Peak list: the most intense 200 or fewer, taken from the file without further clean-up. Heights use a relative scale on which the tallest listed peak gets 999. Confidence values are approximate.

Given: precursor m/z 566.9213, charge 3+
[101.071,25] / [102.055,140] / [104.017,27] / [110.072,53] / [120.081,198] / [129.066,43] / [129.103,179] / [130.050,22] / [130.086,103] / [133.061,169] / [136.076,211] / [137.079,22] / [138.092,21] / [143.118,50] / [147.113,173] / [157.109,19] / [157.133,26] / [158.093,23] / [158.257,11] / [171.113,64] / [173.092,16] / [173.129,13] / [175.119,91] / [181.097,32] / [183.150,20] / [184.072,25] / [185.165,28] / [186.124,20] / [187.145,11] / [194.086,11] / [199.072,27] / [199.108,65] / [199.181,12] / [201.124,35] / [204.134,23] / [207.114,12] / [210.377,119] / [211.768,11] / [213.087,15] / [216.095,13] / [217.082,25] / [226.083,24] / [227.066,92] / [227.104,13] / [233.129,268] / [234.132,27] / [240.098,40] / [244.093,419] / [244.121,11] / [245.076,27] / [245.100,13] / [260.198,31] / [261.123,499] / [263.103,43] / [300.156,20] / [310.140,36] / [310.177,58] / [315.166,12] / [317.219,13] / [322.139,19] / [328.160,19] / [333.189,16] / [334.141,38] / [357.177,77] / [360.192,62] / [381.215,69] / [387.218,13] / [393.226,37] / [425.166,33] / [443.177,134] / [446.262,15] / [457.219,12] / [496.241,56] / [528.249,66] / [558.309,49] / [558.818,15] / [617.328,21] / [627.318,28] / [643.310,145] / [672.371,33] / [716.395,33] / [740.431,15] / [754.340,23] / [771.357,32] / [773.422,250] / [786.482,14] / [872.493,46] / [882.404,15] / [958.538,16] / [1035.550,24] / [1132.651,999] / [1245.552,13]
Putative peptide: DQLPTEDEQFDAYK
Probability correct: 99%
Theoretical neutral mass: 1697.7421 Da | Cleavages seen: 7 of 13 | Source protein: Phosphoenolpyruvate-protein phosphotransferase (ptsI, P08838) | Residues: 305-318 | Neutral mass: 1697.742 Da
Peaks accounted for:
Q immonium	101.071
E immonium	102.055
F immonium	120.081
y(1)-H2O	129.103
y(1)-NH3	130.086
Y immonium	136.076
Y immonium+i	137.079
y(1)	147.113
a(2)	216.095
b(2)-H2O	226.083
b(2)-NH3	227.066
b(2)	244.093
y(2)	310.177
internal-FDA	334.141
b(3)	357.177
y(3)	381.215
internal-PTED	443.177
y(4)	496.241
y(5)	643.310
y(6)-NH3	754.340
y(7)-H2O	882.404

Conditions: The sample material stems from Bacillus subtilis subsp. subtilis str. 168. Experimental condition: strain: 168. Digest: trypsin. For these measurements the instrument was Q Exactive.